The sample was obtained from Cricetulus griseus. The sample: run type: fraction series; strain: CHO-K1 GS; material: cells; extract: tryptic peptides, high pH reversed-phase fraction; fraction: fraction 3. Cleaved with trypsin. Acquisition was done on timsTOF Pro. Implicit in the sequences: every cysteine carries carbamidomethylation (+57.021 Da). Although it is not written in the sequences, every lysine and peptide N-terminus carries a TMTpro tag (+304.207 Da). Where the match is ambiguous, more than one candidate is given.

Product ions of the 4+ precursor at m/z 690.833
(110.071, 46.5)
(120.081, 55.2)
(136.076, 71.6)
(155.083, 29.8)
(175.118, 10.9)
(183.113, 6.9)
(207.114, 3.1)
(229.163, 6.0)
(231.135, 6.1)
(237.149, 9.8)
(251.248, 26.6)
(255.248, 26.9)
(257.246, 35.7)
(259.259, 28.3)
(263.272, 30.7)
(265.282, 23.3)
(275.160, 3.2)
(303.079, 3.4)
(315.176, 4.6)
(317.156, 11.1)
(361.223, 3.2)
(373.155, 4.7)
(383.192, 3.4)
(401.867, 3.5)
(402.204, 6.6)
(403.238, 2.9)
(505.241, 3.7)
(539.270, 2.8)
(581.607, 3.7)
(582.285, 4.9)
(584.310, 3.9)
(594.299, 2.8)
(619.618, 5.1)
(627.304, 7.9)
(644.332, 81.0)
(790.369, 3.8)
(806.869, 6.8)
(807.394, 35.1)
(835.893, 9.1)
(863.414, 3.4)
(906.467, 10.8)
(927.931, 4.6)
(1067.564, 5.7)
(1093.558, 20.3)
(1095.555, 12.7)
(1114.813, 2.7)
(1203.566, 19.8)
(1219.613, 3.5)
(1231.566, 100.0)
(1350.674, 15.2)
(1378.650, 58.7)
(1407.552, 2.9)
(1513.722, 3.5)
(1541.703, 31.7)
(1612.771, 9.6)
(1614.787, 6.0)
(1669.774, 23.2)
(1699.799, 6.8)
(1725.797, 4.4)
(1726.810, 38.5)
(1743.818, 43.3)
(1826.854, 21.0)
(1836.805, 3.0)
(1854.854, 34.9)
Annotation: 175.12 [y1 +R]; 361.22 [y3 +VS]; 644.33 [y6 +PGE]; 807.39 [y7 +Y]; 906.47 [y8 +V]; 1219.61 [y12]; 1826.85 [y16]; 1231.57 [b7]; 1378.65 [b8 +F]; 1541.70 [b9 +Y]; 1612.77 [b10 +A]; 806.87 [b10(2+)]; 1669.77 [b11 +G]; 1726.81 [b12 +G]; 1854.85 [b13 +Q]; 927.93 [b13(2+)]; 627.30 [y6-NH3]; 790.37 [y7-NH3]; 1836.81 [b13-H2O]; 1513.72 [a9]; 155.08 [int(PG)]; 383.19 [int(PGEV)]; 110.07 [imm(H)]; 120.08 [imm(F)]; 136.08 [imm(Y)]
Candidate peptides:
1. TRENECHFYAGGQVYPGEVSR	99%
PTMs: only the fixed ones
Matched intensity: 62%
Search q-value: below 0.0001
Protein: thioredoxin-dependent peroxiredoxin (Prdx4, A0A9J7GJH0)
Protein positions: 49-69
Neutral mass: 2759.303 Da
Residues whose order the peaks leave open: T1-E5, C6-H7, P16-E18, V19-S20